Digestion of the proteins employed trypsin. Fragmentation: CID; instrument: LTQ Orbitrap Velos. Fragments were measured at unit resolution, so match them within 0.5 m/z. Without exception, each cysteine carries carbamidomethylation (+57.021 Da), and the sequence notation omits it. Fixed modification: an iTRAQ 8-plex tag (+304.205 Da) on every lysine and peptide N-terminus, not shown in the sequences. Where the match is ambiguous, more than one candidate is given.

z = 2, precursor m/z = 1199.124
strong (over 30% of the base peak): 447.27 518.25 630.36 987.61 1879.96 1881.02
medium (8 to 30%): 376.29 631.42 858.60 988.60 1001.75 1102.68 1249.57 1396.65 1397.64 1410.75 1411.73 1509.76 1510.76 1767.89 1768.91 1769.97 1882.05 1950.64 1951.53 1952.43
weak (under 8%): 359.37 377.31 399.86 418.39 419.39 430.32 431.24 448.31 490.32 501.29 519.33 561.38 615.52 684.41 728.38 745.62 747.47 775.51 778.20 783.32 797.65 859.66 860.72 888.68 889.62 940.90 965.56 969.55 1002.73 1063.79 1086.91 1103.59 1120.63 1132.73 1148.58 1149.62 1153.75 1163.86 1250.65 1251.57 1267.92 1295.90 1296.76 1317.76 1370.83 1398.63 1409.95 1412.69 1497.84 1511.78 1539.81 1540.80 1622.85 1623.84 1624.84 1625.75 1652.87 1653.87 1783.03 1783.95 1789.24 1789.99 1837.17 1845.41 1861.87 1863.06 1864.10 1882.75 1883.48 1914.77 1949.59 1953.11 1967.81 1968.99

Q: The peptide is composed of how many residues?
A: Residues: 19.

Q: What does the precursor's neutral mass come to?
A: The m/z less the proton mass (1.00728), all multiplied by 2, is 2396.233 Da.

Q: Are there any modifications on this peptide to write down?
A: No, nothing to report.

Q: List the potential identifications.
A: {"AAAPCIIFFDELDSLAPSR": "confident, 99%"}

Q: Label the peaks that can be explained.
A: [(359.37, "y3"), (376.29, "b1"), (377.31, "b1 iso1"), (419.39, "a2"), (447.27, "b2"), (448.31, "b2 iso1"), (490.32, "a3"), (501.29, "b3-17"), (518.25, "b3"), (519.33, "b3 iso1"), (615.52, "b4"), (630.36, "y6"), (631.42, "y6 iso1"), (728.38, "y7-17"), (775.51, "b5"), (858.60, "y8"), (859.66, "y8 iso1"), (888.68, "b6"), (969.55, "y9-18"), (987.61, "y9"), (988.60, "y9 iso1"), (1001.75, "b7"), (1002.73, "b7 iso1"), (1102.68, "y10"), (1103.59, "y10 iso1"), (1148.58, "b8"), (1149.62, "b8 iso1"), (1249.57, "y11"), (1250.65, "y11 iso1"), (1295.90, "b9"), (1296.76, "b9 iso1"), (1396.65, "y12"), (1410.75, "b10"), (1411.73, "b10 iso1"), (1509.76, "y13"), (1510.76, "y13 iso1"), (1539.81, "b11"), (1622.85, "y14"), (1623.84, "y14 iso1"), (1652.87, "b12"), (1653.87, "b12 iso1"), (1767.89, "b13"), (1768.91, "b13 iso1"), (1783.03, "y15"), (1783.95, "y15 iso1"), (1861.87, "y16-18"), (1863.06, "y16-18 iso1"), (1879.96, "y16"), (1881.02, "y16 iso1")]

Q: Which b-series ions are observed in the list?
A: b1, b2, b3, b4, b5, b6, b7, b8, b9, b10, b11, b12 and b13.

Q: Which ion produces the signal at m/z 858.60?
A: For m/z 858.60, the assignment is y8: the last 8 residues (LDSLAPSR), charge 1+.

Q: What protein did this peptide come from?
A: Peroxisomal ATPase PEX6 (Pex6, P54777, Rattus norvegicus), residues 792 to 810.